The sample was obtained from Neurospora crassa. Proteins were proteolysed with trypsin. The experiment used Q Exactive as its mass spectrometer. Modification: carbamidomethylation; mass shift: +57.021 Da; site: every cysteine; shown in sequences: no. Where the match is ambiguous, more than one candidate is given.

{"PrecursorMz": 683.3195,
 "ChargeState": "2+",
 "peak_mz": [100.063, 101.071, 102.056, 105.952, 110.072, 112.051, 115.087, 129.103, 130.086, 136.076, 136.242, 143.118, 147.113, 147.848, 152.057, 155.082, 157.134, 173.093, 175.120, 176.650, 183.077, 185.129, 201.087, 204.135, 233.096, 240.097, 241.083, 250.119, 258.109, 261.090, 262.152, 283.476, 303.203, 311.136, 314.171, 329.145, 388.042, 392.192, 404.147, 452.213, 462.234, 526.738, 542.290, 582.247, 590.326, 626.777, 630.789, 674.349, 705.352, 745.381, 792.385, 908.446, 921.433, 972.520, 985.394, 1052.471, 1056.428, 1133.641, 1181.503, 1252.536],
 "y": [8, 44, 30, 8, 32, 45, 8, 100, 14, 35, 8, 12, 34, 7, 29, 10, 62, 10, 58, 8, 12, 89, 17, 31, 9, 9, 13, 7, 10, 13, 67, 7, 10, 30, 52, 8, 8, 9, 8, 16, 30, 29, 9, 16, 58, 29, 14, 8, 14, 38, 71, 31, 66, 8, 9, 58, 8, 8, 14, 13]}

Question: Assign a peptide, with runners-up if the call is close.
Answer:
* LAEMESDKAESR (0.99)

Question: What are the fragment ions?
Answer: 102.056 [immonium E], 157.134 [a2], 173.093 [internal AE-CO], 175.120 [y1], 183.077 [internal AE-H2O], 185.129 [b2], 201.087 [internal AE], 233.096 [internal EM-CO], 261.090 [internal EM], 262.152 [y2], 314.171 [b3], 452.213 [y8-H2O++], 462.234 [y4], 526.738 [y9++], 582.247 [y10-H2O++], 590.326 [y5], 626.777 [y11++], 705.352 [y6], 792.385 [y7], 921.433 [y8], 1052.471 [y9], 1181.503 [y10], 1252.536 [y11]

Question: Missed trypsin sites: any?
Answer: No cut occurred after K8, so the count is 1.

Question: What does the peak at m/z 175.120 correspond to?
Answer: The signal at m/z 175.120 is annotated y1: the last residue (R), charge 1+.

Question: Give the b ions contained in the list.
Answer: b2 and b3.